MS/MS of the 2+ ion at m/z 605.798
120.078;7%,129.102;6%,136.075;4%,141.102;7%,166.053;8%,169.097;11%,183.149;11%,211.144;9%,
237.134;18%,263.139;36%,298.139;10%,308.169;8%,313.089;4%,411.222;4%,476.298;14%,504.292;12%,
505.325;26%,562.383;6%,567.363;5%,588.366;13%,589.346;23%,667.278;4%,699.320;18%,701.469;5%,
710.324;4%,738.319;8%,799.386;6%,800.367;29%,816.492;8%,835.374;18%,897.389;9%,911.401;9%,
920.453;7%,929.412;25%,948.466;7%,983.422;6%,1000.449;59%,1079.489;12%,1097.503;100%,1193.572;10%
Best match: LPAETGQNHPF 99%
Modified residues: none | Calculated monoisotopic mass: 1209.5778 Da | Explained intensity: 59% | Cleavages seen: 6 of 10 | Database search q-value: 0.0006 | Protein match: E3 ubiquitin-protein ligase UBR5 (UBR5, O95071) | Position in protein: 2012-2022 | Organism: Homo sapiens | Precursor neutral mass: 1209.581 Da
Fragment ions:
* 141.102 = int PA-CO
* 169.097 = int PA
* 183.149 = a2
* 211.144 = b2
* 263.139 = y2
* 298.139 = int PAE
* 411.222 = b4
* 699.320 = y6
* 800.367 = y7
* 911.401 = y8-H2O
* 929.412 = y8
* 983.422 = y9-NH3
* 1000.449 = y9
* 1079.489 = y10-H2O
* 1097.503 = y10

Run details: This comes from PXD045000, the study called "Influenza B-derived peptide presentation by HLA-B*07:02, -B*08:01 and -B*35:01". The sample was taken from Homo sapiens. Sample details: strain: C1R.B*35:01; material: B-lymphoblastoid cells; genotype: transfected with HLA-B*35:01; treatment: uninfected; extract: HLA class I peptides immunopurified with W6/32 antibody; fraction: pool 3. The workflow contained no protease digestion step. The peptides were measured on Q Exactive.